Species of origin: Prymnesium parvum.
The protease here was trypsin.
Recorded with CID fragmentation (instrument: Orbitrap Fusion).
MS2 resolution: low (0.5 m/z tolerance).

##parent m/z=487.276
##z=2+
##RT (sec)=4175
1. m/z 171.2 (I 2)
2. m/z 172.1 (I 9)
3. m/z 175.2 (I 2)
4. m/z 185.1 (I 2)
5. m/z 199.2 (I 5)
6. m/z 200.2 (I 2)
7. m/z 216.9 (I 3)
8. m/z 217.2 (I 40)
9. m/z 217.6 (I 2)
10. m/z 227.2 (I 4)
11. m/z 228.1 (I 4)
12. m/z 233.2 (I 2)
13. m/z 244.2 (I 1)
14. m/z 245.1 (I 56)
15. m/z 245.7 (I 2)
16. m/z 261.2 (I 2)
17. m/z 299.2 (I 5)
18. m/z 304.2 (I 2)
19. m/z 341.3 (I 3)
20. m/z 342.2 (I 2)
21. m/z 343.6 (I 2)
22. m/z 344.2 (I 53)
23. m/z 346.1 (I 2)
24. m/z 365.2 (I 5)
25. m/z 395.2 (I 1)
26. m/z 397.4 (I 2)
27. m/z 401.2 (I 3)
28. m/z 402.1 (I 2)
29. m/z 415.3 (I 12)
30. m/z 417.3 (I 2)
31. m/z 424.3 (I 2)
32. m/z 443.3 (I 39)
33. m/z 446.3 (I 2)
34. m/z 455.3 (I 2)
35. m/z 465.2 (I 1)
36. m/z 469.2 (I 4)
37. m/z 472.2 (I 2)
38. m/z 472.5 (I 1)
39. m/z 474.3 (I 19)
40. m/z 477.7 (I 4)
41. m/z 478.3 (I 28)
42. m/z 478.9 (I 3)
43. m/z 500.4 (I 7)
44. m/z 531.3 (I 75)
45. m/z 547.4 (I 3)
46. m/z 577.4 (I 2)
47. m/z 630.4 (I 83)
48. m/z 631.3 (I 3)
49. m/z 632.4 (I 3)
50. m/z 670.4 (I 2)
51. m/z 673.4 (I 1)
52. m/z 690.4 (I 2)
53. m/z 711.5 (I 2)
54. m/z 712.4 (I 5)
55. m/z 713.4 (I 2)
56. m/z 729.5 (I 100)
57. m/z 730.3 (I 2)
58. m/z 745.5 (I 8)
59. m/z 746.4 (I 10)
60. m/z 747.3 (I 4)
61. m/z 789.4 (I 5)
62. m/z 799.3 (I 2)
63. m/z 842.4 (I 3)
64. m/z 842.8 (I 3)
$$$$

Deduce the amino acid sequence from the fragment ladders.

The neutral mass calculated from the precursor m/z 487.276 and charge 2+ is 972.537 Da.

y fragments, read from the C-terminus, starting with one water and one proton (19.018):
y2 304.2: +285.2 = a gap that may be E + R, or V + W (this step gives no order)
y3 417.3: +113.1 = L/I
y4 474.3: +57.0 = G
y5 531.3: +57.0 = G
y6 630.4: +99.1 = V
y7 729.5: +99.1 = V
y8 842.4: +112.9 = L/I
What remains between the final y ion and the whole peptide (MH+)? 131.1 = M

Starting from a proton (1.007), the b series reads from the N-terminus:
b2 245.1: +244.1 = a gap that may be D + E, or F + P, or L/I + M, or M(+15.99) + P (this step gives no order)
b3 344.2: +99.1 = V
b4 443.3: +99.1 = V
b5 500.4: +57.1 = G
b7 670.4: +170.0 = a gap that may be A + V, or G + L/I (this step gives no order)
b8 799.3: +128.9 = E
Spacing between the final b ion and MH+ minus water: 156.2 = R

The spectrum is assigned to MLVVGGLER, calculated mass 972.543 Da. The ladders do not distinguish L from I.

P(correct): 0.99
Labelled peaks:
217.2 → a2
227.2 → b2-H2O
245.1 → b2
304.2 → y2
344.2 → b3
365.2 → y7 2+
415.3 → a4
417.3 → y3
443.3 → b4
474.3 → y4
478.3 → prec-H2O 2+
500.4 → b5
531.3 → y5
630.4 → y6
631.3 → y6 M+1
670.4 → b7
712.4 → y7-NH3
713.4 → y7-NH3 M+1
729.5 → y7
730.3 → y7 M+1
799.3 → b8
842.4 → y8